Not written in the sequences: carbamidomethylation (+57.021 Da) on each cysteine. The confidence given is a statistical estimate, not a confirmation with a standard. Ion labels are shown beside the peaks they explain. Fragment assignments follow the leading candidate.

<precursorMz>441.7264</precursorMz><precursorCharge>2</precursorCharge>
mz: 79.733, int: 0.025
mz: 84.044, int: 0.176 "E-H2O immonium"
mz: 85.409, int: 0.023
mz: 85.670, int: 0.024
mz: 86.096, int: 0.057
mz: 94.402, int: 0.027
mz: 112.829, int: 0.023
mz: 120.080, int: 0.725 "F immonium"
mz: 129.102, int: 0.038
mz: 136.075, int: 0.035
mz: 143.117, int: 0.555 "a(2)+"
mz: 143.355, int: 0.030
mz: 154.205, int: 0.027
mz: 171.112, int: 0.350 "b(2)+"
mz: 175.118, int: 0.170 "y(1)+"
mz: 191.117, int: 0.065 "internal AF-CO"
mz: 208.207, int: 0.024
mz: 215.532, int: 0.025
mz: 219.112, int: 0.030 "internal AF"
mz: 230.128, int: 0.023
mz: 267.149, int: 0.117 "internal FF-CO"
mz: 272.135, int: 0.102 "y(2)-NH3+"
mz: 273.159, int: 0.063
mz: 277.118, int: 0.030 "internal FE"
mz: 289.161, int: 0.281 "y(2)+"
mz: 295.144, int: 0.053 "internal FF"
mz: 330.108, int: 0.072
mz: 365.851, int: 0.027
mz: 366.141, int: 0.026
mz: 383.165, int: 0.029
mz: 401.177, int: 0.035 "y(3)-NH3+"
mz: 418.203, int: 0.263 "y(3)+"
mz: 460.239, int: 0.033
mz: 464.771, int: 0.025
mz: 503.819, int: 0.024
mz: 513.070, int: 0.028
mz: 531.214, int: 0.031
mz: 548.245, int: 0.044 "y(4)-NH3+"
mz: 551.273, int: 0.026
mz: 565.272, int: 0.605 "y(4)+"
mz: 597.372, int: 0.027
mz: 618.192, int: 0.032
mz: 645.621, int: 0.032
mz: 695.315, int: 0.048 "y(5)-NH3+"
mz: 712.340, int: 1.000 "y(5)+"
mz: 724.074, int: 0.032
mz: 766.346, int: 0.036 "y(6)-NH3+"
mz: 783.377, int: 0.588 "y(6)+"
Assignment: VAFFENR [high, 99%]
Mods: none; Calculated monoisotopic mass: 881.4396 Da; Matched intensity: 86%; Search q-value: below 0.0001; Observed mass: 881.438 Da; Residues whose order the peaks leave open: none

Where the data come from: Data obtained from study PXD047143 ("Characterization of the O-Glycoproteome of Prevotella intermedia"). Biological source: Prevotella intermedia ATCC 25611 = DSM 20706. Sample details: strain: ATCC 25611. Digestion was done with trypsin. Instrument for these spectra: Orbitrap Fusion Lumos.